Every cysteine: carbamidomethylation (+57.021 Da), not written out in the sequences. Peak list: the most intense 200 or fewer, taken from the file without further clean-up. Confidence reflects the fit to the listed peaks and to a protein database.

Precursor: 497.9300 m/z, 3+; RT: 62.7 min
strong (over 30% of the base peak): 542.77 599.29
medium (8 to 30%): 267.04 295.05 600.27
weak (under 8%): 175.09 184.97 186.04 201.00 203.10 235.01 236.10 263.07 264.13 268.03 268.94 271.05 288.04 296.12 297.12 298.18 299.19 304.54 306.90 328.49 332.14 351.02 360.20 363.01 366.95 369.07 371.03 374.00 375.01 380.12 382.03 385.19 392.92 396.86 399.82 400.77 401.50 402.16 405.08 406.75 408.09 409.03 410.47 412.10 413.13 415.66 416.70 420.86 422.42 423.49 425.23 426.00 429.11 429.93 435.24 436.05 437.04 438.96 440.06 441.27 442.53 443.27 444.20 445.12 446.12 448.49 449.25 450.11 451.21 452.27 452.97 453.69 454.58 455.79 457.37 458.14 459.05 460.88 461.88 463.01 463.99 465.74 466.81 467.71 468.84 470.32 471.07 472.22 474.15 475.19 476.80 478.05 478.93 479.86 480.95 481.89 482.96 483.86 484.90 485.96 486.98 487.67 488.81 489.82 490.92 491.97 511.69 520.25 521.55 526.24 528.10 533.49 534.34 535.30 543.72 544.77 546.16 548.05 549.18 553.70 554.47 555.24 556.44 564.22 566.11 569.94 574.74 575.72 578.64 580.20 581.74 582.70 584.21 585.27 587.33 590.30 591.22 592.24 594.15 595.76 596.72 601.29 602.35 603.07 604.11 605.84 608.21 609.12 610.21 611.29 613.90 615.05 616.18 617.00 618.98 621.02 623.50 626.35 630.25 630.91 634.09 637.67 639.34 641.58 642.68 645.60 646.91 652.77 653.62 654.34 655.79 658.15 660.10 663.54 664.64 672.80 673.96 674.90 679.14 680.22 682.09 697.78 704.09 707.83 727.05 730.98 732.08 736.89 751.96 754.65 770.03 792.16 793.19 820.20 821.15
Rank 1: FFISLFEHPAQR (0.90)
Modifications: none; Precursor neutral mass: 1490.768 Da
Marked peaks:
ion	m/z
a2+	267.04
b2+	295.05
b3+	408.09
b3+ isotope	409.03
y4+	471.07
precursor-H2O+++	491.97
y9++	542.77
y10++	599.29
y11++	672.80

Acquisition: Protease: trypsin. Fragmentation technique: CID. Fragment masses are of low resolution, good to about 0.5 m/z.